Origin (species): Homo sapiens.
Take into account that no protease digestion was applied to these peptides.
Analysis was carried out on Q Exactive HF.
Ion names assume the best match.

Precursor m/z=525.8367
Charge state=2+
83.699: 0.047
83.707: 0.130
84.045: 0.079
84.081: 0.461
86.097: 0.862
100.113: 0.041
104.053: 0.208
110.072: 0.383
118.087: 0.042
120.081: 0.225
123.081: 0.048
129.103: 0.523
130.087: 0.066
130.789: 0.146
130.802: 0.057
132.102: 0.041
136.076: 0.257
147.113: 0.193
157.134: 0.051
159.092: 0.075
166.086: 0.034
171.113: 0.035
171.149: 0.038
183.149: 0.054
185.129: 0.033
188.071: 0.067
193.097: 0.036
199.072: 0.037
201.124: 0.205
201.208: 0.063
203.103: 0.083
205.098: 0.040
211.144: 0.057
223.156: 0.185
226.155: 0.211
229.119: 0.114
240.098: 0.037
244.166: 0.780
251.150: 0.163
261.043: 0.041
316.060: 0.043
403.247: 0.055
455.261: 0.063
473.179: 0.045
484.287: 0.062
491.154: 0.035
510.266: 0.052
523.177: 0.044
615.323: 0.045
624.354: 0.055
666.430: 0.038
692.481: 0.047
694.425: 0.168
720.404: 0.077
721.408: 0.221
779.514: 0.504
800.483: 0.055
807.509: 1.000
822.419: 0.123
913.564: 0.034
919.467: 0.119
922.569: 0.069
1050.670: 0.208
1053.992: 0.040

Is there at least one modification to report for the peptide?
No, none.

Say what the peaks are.
b7: 807.509
imm(L/I): 86.097
y2: 244.166
y1-H2O: 129.103
a7: 779.514
imm(K-NH3): 84.081
y2-H2O: 226.155
parent: 1050.670
a2: 201.124
y1: 147.113
b6: 694.425
b2: 229.119
y1-NH3: 130.087
b4: 484.287
a6: 666.430

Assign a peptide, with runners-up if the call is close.
- DLVRPLLPK (0.99)